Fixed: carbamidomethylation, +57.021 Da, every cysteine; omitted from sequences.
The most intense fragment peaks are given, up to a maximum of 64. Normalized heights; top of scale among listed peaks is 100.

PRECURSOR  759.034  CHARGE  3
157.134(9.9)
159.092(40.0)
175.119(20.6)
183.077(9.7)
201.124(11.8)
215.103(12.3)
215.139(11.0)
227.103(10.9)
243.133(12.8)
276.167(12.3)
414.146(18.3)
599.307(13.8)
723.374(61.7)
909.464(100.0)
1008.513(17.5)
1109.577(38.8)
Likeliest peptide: EAACLPETFFTVWSNVFTR (strong)
Modifications: only the fixed ones | Chemical formula: C105H151N25O30S | Calculated monoisotopic mass: 2274.0779 Da | Bonds covered: 6 of 18 | Protein match: Alcohol dehydrogenase, zinc-containing (SPO0231, Q5LX27) | Residues: 120-138 | Species: Ruegeria pomeroyi | Precursor neutral mass: 2274.080 Da | Residues whose order the peaks leave open: E1-F10, S14-F17
Peak assignments:
y7	909.464
y6	723.374
immonium W	159.092
y9	1109.577
y1	175.119
b4-18	414.146
y8	1008.513
y2	276.167
internal-TV	201.124
internal-PE	227.103
b2-18	183.077

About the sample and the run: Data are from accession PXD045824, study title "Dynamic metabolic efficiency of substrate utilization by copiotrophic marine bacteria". Species in the dataset: Alteromonas macleodii and Ruegeria pomeroyi DSS-3. Protein extracts, tryptic digest; trap and C18 Reprosil-Gold nanoLC column, 190 min formic acid/acetonitrile gradient; Orbitrap Fusion, orbitrap MS1 at 240000 resolution, data-dependent ion-trap MS/MS, label-free. Experimental condition: strain: DSS-3; material: cells; medium: acetate. The proteins were cleaved with trypsin. The peptides were measured on Orbitrap Fusion.